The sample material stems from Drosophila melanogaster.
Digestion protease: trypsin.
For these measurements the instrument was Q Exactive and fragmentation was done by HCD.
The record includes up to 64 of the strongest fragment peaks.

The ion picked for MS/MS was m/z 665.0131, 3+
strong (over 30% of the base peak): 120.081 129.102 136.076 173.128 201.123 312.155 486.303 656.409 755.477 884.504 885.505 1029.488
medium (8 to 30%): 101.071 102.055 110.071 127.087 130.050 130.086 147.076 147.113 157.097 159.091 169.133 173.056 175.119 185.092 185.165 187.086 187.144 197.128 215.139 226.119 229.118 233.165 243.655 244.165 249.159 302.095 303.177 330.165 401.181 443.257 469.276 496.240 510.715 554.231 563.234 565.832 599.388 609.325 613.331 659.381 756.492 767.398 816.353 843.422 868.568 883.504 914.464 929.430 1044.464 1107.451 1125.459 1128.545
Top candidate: SPM(ox)YSHFSATLVGLPTIR - fairly high, 90%
Modifications: oxidation on M3 | Calculated monoisotopic mass: 1992.0139 Da | Cleavages seen: 7 of 17 | Residues whose order the peaks leave open: S1-P2, M3-T10, P15-I17
Explained peaks:
* 656.409 = y6
* 120.081 = immonium F
* 136.076 = immonium Y
* 486.303 = y4
* 755.477 = y7
* 175.119 = y1
* 110.071 = immonium H
* 554.231 = b10-H2O++
* 157.097 = a2
* 469.276 = y4-NH3
* 1107.451 = b10-H2O
* 868.568 = y8
* 1125.459 = b10
* 599.388 = y5
* 185.092 = b2
* 563.234 = b10++
* 243.655 = y4++